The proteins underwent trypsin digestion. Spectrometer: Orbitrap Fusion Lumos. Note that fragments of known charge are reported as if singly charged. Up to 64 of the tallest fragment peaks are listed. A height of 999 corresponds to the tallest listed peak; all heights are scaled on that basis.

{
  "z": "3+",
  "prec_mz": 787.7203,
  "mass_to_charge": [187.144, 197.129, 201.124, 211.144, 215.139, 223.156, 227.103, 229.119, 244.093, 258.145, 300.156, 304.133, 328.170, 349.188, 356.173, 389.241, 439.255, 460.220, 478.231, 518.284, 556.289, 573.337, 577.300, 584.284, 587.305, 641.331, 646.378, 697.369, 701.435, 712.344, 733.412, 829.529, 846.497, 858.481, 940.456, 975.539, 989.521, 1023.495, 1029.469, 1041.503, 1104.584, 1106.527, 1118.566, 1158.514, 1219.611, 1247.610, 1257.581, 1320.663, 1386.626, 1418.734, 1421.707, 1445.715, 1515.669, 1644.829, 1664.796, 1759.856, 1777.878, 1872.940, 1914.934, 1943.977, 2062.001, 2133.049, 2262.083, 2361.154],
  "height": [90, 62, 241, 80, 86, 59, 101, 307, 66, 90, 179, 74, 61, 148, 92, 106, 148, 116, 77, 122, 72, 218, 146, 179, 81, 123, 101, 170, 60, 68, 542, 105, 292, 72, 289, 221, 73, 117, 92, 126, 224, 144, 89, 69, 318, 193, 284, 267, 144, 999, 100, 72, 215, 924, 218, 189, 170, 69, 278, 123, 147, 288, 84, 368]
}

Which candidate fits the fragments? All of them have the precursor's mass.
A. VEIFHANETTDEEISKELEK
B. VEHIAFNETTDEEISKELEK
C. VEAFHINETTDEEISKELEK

Best fit: C
b and y ions matched: 21 for A, 21 for B and 26 for C.

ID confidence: 99%
Annotation: {"a2": 201.124, "b2": 229.119, "int. NE": 244.093, "y2-H2O": 258.145, "b3": 300.156, "b6++": 349.188, "int. AFH": 356.173, "y3": 389.241, "y4": 518.284, "a5": 556.289, "b5": 584.284, "y5": 646.378, "b6": 697.369, "y6": 733.412, "y7": 846.497, "b8": 940.456, "y8": 975.539, "b9-H2O": 1023.495, "b9": 1041.503, "y9": 1104.584, "y10": 1219.611, "b11": 1257.581, "y11": 1320.663, "b12": 1386.626, "y12": 1421.707, "b13": 1515.669, "y14": 1664.796, "y15-H2O": 1759.856, "y15": 1777.878, "y16": 1914.934, "y17": 2062.001, "y18": 2133.049, "y19": 2262.083, "parent": 2361.154}